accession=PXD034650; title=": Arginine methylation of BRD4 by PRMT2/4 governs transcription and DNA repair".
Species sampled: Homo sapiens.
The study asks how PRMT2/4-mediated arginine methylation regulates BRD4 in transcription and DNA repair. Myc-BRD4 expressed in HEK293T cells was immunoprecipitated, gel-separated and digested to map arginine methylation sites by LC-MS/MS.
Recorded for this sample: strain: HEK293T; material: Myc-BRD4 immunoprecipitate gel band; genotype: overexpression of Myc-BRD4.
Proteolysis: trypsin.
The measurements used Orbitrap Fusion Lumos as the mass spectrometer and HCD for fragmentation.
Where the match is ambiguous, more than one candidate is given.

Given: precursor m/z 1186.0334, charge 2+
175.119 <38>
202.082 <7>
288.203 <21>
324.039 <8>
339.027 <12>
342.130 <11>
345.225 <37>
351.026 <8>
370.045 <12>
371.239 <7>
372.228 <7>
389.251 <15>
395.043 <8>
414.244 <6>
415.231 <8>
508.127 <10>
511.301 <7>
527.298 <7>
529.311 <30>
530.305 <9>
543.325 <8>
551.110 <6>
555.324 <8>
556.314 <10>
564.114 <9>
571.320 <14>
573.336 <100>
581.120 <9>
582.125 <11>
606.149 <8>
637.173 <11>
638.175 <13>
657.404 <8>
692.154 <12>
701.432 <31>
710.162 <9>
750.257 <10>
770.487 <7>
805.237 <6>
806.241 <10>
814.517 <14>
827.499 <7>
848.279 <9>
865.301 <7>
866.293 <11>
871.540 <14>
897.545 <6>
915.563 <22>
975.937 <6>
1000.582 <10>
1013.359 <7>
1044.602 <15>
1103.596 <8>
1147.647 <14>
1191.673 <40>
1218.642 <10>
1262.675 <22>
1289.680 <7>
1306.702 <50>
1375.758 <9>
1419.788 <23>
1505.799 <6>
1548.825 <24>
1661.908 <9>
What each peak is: y(1)+ +R 175.119 | y(2)+ +L 288.203 | y(3)+ +T 389.251 | y(5)+ +PS 573.336 | y(6)+ +K 701.432 | y(7)+ +L 814.517 | y(8)+ +T 915.563 | y(9)+ +E 1044.602 | y(10)+ +F 1191.673 | y(11)+ +D 1306.702 | y(12)+ +I 1419.788 | y(13)+ +E 1548.825 | y(14)+ +I 1661.908 | b(2)+ +NS 202.082 | b(5)+ +NPD(+52.91) 581.120 | b(6)+ +E 710.162 | y(3)-H2O+ 371.239 | y(3)-NH3+ 372.228 | y(5)-H2O+ 555.324 | y(5)-NH3+ 556.314 | y(8)-H2O+ 897.545 | y(11)-NH3+ 1289.680 | b(6)-H2O+ 692.154 | b(7)-H2O+ 805.237 | internal PD(+52.91)E 395.043 | internal PD(+52.91)EI 508.127 | internal PD(+52.91)EIE 637.173 | internal PD(+52.91)EIEI 750.257
Matches:
  NSNPDEIEIDFETLKPSTLR and an iron(III) ion in place of three protons (+52.911 Da), position not fixed by the fragments [0.90]